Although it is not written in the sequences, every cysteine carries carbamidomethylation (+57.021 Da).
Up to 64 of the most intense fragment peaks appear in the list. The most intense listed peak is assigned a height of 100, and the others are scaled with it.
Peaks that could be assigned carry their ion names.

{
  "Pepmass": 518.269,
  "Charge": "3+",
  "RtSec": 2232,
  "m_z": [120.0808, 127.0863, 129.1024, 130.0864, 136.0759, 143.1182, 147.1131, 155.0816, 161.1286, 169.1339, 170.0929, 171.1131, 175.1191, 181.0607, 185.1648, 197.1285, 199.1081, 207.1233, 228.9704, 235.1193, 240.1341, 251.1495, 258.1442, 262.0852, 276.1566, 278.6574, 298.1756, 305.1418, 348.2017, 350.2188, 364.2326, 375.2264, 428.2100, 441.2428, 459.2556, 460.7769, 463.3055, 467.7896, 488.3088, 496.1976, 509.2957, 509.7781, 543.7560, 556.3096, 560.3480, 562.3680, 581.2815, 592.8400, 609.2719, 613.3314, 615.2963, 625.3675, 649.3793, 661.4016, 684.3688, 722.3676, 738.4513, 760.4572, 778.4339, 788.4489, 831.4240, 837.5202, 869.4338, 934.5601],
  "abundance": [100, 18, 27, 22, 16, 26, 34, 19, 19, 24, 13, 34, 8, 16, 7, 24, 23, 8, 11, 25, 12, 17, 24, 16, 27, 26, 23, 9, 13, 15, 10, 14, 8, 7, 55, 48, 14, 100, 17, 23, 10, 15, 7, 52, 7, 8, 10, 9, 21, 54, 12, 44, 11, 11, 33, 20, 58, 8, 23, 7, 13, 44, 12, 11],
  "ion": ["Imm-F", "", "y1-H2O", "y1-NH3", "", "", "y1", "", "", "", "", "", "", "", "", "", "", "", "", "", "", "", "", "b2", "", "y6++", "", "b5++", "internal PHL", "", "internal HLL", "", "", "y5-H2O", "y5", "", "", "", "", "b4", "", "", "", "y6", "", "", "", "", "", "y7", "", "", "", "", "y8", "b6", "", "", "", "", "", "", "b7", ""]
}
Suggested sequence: NM(ox)PHLLFAGPPGTGK
Confidence in the match: near certain
Could also be: none
Formula: C70H109N19O19S; Order not fixed by the main ion series: N1-M2, P3-H4, P11-G14

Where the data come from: Conditions of this sample: organism: Metallosphaera javensis; material: whole cells; treatment: none (host monoculture). The peptides come from proteins digested with trypsin. Spectra were acquired by HCD fragmentation; the instrument was Orbitrap Exploris 480.